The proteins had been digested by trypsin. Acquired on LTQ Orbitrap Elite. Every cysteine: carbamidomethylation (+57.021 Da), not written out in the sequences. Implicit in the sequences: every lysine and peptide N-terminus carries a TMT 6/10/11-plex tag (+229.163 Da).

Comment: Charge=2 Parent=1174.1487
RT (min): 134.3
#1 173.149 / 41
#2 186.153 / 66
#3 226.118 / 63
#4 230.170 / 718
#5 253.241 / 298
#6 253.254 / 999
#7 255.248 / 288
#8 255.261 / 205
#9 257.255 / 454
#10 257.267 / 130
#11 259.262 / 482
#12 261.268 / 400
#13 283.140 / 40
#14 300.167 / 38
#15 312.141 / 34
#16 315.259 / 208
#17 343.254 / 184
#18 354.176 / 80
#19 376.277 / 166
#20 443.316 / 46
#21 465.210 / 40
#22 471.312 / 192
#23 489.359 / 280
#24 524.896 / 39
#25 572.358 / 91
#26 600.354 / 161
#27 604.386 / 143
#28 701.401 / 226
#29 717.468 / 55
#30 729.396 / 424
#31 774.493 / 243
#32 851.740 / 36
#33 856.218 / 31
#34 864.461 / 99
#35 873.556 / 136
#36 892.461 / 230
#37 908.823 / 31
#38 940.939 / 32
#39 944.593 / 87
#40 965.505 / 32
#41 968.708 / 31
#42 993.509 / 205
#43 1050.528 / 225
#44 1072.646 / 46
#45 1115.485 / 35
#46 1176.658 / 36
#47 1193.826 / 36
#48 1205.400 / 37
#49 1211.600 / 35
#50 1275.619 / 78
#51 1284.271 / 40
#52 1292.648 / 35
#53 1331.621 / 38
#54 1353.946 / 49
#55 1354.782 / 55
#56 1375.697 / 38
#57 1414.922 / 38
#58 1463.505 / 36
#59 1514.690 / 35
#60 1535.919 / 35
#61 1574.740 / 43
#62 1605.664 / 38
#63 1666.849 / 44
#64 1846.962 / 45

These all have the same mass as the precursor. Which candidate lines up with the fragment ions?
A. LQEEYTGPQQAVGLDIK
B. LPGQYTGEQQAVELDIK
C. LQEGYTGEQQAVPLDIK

The answer is A, LQEEYTGPQQAVGLDIK. b and y ion matches: 16 for A, 6 for B and 7 for C.

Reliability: 99%
Assignments:
* 230.170 = whole tag
* 283.140 = internal-GPQ
* 315.259 = a1
* 343.254 = b1
* 354.176 = internal-PQQ
* 376.277 = y1
* 443.316 = a2
* 471.312 = b2
* 489.359 = y2
* 572.358 = a3
* 600.354 = b3
* 604.386 = y3
* 701.401 = a4
* 717.468 = y4
* 729.396 = b4
* 774.493 = y5
* 864.461 = a5
* 873.556 = y6
* 892.461 = b5
* 944.593 = y7
* 965.505 = a6
* 993.509 = b6
* 1050.528 = b7
* 1072.646 = y8
* 1354.782 = y11